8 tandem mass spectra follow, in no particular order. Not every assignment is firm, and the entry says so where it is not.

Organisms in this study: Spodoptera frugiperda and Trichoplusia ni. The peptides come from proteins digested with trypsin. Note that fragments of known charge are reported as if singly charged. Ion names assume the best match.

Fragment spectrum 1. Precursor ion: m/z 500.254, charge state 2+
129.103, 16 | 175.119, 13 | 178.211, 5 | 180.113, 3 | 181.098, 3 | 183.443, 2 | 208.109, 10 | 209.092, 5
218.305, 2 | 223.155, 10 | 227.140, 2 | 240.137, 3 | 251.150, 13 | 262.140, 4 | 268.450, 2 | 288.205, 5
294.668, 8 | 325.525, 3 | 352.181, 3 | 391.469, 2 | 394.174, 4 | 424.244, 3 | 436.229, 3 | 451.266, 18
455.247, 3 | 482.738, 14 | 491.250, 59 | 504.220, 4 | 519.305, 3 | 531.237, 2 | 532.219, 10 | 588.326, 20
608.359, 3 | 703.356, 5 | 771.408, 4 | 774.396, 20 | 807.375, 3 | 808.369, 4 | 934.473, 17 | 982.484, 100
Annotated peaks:
  175.119 y1+
  208.109 b2-H2O+
  209.092 b2-NH3+
  288.205 y2+
  294.668 y4++
  352.181 y5++
  394.174 b4-H2O+
  436.229 y7++
  451.266 y3+
  491.250 parent-H2O++
  531.237 b5-H2O+
  532.219 b5-NH3+
  588.326 y4+
  703.356 y5+
  774.396 y6+
  807.375 b7-H2O+
  808.369 b7-NH3+
First choice: QPADHYLR [high]

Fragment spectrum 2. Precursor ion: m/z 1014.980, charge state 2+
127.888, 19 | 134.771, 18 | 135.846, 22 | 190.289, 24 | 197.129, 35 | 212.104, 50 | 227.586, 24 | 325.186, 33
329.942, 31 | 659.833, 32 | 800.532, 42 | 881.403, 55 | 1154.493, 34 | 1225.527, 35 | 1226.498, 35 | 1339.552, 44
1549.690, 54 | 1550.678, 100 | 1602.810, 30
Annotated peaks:
  197.129 b2+
  325.186 internal NPI
  1154.493 y11+
  1225.527 y12+
  1339.552 y13+
  1549.690 y15+
First choice: VPAPNPINASESSDSNATEK selected as M+1 [fairly high]

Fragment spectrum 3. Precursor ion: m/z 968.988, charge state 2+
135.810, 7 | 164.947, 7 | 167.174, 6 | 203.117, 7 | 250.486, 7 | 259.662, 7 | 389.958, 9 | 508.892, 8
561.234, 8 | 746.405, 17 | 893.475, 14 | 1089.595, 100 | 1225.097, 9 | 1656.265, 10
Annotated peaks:
  561.234 internal PTSSGM
  746.405 y7+
  893.475 y8+
  1089.595 y10+
First choice: SLSPTSSGMPVFGSQLVDK [low]

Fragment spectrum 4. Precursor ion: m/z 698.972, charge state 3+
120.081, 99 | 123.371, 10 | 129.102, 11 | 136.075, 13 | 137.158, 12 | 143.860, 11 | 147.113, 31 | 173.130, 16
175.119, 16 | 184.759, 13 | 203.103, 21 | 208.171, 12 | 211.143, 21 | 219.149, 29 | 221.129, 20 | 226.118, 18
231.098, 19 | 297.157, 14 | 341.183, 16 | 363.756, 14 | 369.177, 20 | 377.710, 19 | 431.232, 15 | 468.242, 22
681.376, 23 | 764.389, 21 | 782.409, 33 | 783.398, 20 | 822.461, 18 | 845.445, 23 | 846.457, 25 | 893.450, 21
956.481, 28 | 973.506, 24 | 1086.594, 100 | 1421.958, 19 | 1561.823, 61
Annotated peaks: none made
First choice: not identified

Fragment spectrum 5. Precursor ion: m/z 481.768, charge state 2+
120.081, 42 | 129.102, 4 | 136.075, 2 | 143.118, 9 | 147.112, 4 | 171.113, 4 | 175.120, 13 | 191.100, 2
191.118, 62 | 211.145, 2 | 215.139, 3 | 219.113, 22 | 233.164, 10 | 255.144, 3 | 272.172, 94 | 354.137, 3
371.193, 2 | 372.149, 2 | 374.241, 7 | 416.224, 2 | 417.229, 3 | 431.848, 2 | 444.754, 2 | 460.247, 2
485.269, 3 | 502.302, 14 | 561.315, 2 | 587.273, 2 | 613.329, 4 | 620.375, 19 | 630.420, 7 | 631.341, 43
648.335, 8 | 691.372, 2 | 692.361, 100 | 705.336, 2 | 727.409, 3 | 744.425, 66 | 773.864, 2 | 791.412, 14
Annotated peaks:
  120.081 immonium F
  129.102 y1-H2O+
  147.112 y1+
  191.118 a2+
  219.113 b2+
  371.193 internal LEQ
  372.149 internal EQN
  374.241 y3+
  485.269 y4-NH3+
  502.302 y4+
  613.329 y5-H2O+
  631.341 y5+
  744.425 y6+
First choice: AFLEQNLK [fairly high]

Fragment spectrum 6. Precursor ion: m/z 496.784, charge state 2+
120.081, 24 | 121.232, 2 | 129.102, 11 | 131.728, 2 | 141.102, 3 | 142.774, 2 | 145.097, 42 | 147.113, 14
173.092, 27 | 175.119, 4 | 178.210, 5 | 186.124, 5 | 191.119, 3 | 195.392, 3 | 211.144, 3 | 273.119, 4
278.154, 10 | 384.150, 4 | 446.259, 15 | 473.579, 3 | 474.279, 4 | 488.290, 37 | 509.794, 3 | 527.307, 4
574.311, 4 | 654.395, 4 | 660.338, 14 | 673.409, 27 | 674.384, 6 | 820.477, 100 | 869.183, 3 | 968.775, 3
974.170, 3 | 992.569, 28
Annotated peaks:
  120.081 immonium F
  129.102 y1-H2O+
  145.097 a2+
  147.113 y1+
  173.092 b2+
  186.124 internal GK
  211.144 internal PI
  278.154 y2+
  446.259 y8++
  488.290 y4+
  673.409 y6+
  820.477 y7+
First choice: TAFGKPIMK [fairly high]

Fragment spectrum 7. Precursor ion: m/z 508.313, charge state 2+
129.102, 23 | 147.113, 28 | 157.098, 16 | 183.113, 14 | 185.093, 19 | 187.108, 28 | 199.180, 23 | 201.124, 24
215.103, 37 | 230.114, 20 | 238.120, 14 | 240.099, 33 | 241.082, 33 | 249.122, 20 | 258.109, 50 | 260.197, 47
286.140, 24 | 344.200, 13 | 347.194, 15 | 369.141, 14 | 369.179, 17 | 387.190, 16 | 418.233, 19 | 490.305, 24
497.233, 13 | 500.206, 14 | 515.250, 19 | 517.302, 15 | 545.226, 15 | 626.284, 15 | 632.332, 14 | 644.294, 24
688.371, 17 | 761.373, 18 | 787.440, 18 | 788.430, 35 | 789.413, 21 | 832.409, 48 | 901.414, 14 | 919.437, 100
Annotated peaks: none made
First choice: no reliable match

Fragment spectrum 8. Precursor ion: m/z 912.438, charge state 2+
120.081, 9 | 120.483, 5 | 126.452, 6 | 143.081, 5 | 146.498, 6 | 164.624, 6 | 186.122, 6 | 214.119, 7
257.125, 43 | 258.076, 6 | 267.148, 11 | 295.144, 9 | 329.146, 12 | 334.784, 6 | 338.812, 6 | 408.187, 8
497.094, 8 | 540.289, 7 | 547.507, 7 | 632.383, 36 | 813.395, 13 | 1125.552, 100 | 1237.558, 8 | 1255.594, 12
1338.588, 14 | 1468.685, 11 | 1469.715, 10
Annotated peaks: none made
First choice: no peptide assigned